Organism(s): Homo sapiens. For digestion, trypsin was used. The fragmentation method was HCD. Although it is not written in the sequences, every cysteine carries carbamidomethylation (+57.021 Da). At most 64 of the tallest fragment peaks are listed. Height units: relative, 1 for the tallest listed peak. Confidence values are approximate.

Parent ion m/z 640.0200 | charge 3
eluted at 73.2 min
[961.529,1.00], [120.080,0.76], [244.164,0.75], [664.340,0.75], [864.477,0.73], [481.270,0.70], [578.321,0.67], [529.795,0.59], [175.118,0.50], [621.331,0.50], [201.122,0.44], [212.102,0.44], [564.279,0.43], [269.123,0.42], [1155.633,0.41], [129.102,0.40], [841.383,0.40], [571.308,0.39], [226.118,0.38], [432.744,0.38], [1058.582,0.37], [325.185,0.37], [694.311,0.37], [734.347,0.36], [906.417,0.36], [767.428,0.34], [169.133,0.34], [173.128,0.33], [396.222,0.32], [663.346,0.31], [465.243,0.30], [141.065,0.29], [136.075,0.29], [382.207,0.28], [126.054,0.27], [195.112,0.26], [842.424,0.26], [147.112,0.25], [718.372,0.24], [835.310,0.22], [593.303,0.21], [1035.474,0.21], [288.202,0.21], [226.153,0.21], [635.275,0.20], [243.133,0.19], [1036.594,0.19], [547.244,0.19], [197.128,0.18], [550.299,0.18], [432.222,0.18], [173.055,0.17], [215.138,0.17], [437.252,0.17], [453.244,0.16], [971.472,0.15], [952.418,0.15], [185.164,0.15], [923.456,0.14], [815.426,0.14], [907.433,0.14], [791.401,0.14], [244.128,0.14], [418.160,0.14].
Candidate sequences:
#1 [+43.0058]-PAGPVQAVPPPPPVPTEPK, 90%
Modifications: carbamylation on the N-terminus
Cleavages seen: 14 of 18
Protein match: Splicing factor 3A subunit 1 (SF3A1, Q15459)
Residues: 2-20
Organism: Homo sapiens
Observed mass: 1917.038 Da
Order taken from the database: P4-V5, P13-V14, P15-E17
Explained peaks: 129.102 -> y1-H2O, 141.065 -> b1, 147.112 -> y1, 169.133 -> PV-CO internal, 195.112 -> PP internal, 197.128 -> PV internal, 212.102 -> b2, 226.118 -> AGP internal, 226.153 -> y2-H2O, 244.164 -> y2, 269.123 -> b3, 325.185 -> PVQ internal, 382.207 -> GPVQ internal, 396.222 -> PVQA internal, 432.744 -> y8++, 437.252 -> a5, 465.243 -> b5, 481.270 -> y9++, 529.795 -> y10++, 571.308 -> y5, 578.321 -> y11++, 593.303 -> b6, 664.340 -> b7, 767.428 -> y7, 864.477 -> y8, 961.529 -> y9, 1058.582 -> y10, 1155.633 -> y11